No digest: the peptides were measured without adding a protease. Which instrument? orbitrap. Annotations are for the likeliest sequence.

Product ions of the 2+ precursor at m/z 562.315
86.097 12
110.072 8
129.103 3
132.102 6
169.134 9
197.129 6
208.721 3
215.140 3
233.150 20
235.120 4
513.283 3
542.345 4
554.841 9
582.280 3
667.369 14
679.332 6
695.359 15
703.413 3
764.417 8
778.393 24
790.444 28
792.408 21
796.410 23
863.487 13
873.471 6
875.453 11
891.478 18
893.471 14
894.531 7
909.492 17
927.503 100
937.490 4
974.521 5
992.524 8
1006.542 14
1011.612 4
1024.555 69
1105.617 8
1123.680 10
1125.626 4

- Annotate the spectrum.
  132.102 → y_1 +L
233.150 → y_2 +T
703.413 → y_6
790.444 → y_7 +S
927.503 → y_8 +H
1024.555 → y_9 +P
197.129 → b_2 +VP
778.393 → b_7
891.478 → b_8 +I
992.524 → b_9 +T
215.140 → y_2-H2O
909.492 → y_8-H2O
1006.542 → y_9-H2O
873.471 → b_8-H2O
974.521 → b_9-H2O
169.134 → a_2
863.487 → a_8
235.120 → int. PH
679.332 → int. PHSRNS
86.097 → imm L/I
110.072 → imm H

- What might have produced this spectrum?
  VPHSRNSITL
Posterior probability: 0.99

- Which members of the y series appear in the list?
  y1, y2, y6, y7, y8 and y9.